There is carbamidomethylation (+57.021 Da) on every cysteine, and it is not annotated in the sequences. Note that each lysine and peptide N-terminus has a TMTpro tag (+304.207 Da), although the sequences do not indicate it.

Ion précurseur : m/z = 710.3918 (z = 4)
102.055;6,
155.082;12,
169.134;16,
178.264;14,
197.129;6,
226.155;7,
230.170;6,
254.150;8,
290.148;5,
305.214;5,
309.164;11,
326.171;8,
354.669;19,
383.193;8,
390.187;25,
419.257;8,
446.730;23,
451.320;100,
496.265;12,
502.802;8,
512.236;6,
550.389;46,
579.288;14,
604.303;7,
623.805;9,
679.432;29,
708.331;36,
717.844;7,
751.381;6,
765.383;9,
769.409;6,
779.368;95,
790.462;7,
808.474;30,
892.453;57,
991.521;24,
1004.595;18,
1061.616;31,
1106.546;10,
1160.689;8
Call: GGCEAIVDTGTSLLVGPVEEVK
Est. probability: 0.99
Calculated monoisotopic mass: 2837.5342 Da | Intensity explained: 78% | Measured neutral mass: 2837.538 Da | Order not shown by the fragments: G1-G2, T9-L14, P17-V18
Fragment assignments: 102.055 [imm(E)], 155.082 [int GP], 169.134 [int PV-CO], 197.129 [int PV], 254.150 [int VGP], 305.214 [cleaved tag], 326.171 [int PVE], 383.193 [int GPVE], 419.257 [b2], 451.320 [y1], 502.802 [y6++], 550.389 [y2], 579.288 [b3], 679.432 [y3], 708.331 [b4], 779.368 [b5], 790.462 [y4-H2O], 808.474 [y4], 892.453 [b6], 991.521 [b7], 1004.595 [y6], 1061.616 [y7], 1106.546 [b8], 1160.689 [y8]

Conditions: Species of origin: Mus musculus. Experimental condition: material: heart. Enzyme used for proteolysis: trypsin. Which instrument and fragmentation? Orbitrap Fusion Lumos and HCD.